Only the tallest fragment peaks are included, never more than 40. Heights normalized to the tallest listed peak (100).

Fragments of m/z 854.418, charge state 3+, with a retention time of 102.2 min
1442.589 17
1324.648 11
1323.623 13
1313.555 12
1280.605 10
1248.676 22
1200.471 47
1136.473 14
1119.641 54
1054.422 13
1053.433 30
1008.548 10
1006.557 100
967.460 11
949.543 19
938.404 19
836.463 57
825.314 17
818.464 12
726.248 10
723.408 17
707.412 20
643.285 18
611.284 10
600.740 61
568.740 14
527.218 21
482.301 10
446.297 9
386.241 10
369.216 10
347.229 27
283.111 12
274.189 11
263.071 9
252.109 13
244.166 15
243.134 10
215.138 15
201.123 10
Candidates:
* M(+15.99)YDYHVLDM(+15.99)IELGIENFVSLK, probability 0.99
Formula: C116H177N25O36S2
Organism: Homo sapiens
Observed mass: 2560.232 Da
Order not shown by the fragments: M1-H5, N16-F17, S19-K21
Assignments:
1442.589 17 b11+
1324.648 11 unassigned
1323.623 13 unassigned
1313.555 12 b10+
1280.605 10 unassigned
1248.676 22 y11+
1200.471 47 b9+
1136.473 14 b9-CH4SO+
1119.641 54 y10+
1054.422 13 unassigned
1053.433 30 b8+
1008.548 10 unassigned
1006.557 100 y9+
967.460 11 unassigned
949.543 19 y8+
938.404 19 b7+
836.463 57 y7+
825.314 17 b6+
818.464 12 unassigned
726.248 10 b5+
723.408 17 unassigned
707.412 20 y6+
643.285 18 unassigned
611.284 10 unassigned
600.740 61 b9++
568.740 14 unassigned
527.218 21 b8++
482.301 10 unassigned
446.297 9 y4+
386.241 10 unassigned
369.216 10 unassigned
347.229 27 y3+
283.111 12 a2+
274.189 11 unassigned
263.071 9 int. DM(+15.99)
252.109 13 unassigned
244.166 15 unassigned
243.134 10 int. IE
215.138 15 y4-NH3++
201.123 10 int. SL

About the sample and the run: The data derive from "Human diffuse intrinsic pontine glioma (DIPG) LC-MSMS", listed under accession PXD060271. The sample is from Homo sapiens. Digested with trypsin. Acquisition: HCD on Q Exactive HF.